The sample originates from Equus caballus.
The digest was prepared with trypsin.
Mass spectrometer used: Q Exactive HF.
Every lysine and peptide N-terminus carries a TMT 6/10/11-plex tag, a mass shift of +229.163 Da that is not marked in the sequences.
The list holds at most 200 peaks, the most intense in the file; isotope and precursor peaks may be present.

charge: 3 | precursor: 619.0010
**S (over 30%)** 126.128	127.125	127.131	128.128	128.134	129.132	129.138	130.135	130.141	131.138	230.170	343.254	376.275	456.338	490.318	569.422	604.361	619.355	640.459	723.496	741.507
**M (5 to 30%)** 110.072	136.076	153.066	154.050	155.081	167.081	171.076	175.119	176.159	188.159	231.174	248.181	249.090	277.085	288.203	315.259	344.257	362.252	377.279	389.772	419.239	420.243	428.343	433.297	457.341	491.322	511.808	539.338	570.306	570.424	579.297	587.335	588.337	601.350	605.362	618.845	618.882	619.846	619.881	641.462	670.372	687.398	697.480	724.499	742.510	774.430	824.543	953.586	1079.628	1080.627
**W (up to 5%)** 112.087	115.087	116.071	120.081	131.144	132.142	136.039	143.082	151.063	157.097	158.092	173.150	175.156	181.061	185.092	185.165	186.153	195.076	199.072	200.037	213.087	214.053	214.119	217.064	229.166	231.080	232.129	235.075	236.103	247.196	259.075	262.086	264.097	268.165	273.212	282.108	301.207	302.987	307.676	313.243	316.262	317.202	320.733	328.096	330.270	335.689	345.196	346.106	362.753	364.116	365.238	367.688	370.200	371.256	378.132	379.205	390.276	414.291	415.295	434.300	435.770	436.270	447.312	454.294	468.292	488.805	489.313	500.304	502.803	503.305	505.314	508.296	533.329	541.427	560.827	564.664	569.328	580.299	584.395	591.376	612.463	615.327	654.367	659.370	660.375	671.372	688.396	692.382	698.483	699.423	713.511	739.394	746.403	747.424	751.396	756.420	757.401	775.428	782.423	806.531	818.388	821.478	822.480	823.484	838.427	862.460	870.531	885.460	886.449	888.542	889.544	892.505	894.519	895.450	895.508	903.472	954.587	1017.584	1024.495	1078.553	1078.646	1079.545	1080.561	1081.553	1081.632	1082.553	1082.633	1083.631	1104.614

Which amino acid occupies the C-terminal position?
K = lysine.

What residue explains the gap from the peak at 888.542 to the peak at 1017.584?
For a gap of 129.042, the match is glutamate (E), with residue mass 129.043.

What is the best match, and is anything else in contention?
LILATM[Oxidation]ESM[Oxidation]NGGK (prob. 99%)

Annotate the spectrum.
  126.128 tag reporter
  127.125 tag reporter
  127.131 tag reporter
  128.128 tag reporter
  128.134 tag reporter
  129.132 tag reporter
  129.138 tag reporter
  130.135 tag reporter
  130.141 tag reporter
  131.138 tag reporter
  131.144 tag reporter
  132.142 tag reporter iso1
  217.064 SM[Oxidation]-H2O internal
  230.170 tag ion
  231.080 TM[Oxidation]-H2O internal
  231.174 tag ion iso1
  235.075 SM[Oxidation] internal
  249.090 TM[Oxidation] internal
  259.075 M[Oxidation]E-H2O internal
  262.086 M[Oxidation]N internal
  277.085 M[Oxidation]E internal
  315.259 a1
  316.262 a1 iso1
  343.254 b1
  344.257 b1 iso1
  346.106 M[Oxidation]ES-H2O internal
  364.116 M[Oxidation]ES internal
  367.688 y5-NH3++
  376.275 y1
  377.279 y1 iso1
  378.132 TM[Oxidation]E internal
  428.343 a2
  433.297 y2
  434.300 y2 iso1
  456.338 b2
  457.341 b2 iso1
  490.318 y3
  491.322 y3 iso1
  541.427 a3
  569.422 b3
  570.424 b3 iso1
  587.335 y4-NH3
  588.337 y4-NH3 iso1
  604.361 y4
  605.362 y4 iso1
  612.463 a4
  640.459 b4
  641.462 b4 iso1
  687.398 y5-CH4SO
  688.396 y5-CH4SO iso1
  713.511 a5
  723.496 b5-H2O
  724.499 b5-H2O iso1
  741.507 b5
  742.510 b5 iso1
  751.396 y5
  774.430 y6-CH4SO
  775.428 y6-CH4SO iso1
  824.543 b6-CH4SO
  838.427 y6
  870.531 b6-H2O
  888.542 b6
  889.544 b6 iso1
  903.472 y7-CH4SO
  953.586 b7-CH4SO
  954.587 b7-CH4SO iso1
  1017.584 b7
  1104.614 b8